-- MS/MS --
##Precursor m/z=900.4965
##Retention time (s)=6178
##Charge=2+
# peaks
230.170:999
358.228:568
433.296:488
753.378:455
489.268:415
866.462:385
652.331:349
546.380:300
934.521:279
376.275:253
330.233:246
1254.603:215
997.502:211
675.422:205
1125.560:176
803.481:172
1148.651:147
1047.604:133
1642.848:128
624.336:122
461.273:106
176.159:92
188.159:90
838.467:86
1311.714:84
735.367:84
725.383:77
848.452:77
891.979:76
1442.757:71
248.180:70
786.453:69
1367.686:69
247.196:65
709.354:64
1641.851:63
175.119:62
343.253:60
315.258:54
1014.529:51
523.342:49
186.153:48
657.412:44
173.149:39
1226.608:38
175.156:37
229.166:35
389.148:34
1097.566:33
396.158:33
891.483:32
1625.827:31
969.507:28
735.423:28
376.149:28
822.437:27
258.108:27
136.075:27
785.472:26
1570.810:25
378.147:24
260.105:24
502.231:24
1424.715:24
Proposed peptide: (+229.16)-QMYTLMQEIGK(+229.16) (confidence 0.90)
Calculated mass: 1798.9727 Da; Error: +3.2 ppm; Explained intensity: 86%; Cleavages seen: 10 of 10; Protein match: Cytochrome P450 6g1 (Cyp6g1, Q9V674); Observed mass: 1798.978 Da; Order not shown by the fragments: none
Matched peaks: 376.275 -> y1, 433.296 -> y2, 546.380 -> y3, 675.422 -> y4, 803.481 -> y5, 934.521 -> y6, 1047.604 -> y7, 1148.651 -> y8, 1311.714 -> y9, 1442.757 -> y10, 358.228 -> b1, 489.268 -> b2, 652.331 -> b3, 753.378 -> b4, 866.462 -> b5, 997.502 -> b6, 1125.560 -> b7, 1254.603 -> b8, 1367.686 -> b9, 1424.715 -> b10, 657.412 -> y4-H2O, 785.472 -> y5-H2O, 786.453 -> y5-NH3, 735.367 -> b4-H2O, 848.452 -> b5-H2O, 330.233 -> a1, 461.273 -> a2, 624.336 -> a3, 725.383 -> a4, 838.467 -> a5, 969.507 -> a6, 1097.566 -> a7, 1226.608 -> a8, 891.483 -> prec-H2O^2, 891.979 -> prec-NH3^2, 258.108 -> int. QE, 260.105 -> int. MQ, 378.147 -> int. MYT-H2O, 389.148 -> int. MQE, 396.158 -> int. MYT, 502.231 -> int. LMQE, 136.075 -> Y immonium, 230.170 -> cleaved tag

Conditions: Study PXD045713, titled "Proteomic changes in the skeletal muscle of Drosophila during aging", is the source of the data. Sample species: Drosophila melanogaster. Sample conditions: run type: fraction series; strain: w1118; material: thorax (skeletal muscle), male; mixed conditions: age 1 week and 8 weeks; fraction: 4. Enzymatic digestion was performed using trypsin. Data were collected with HCD fragmentation on Orbitrap Fusion.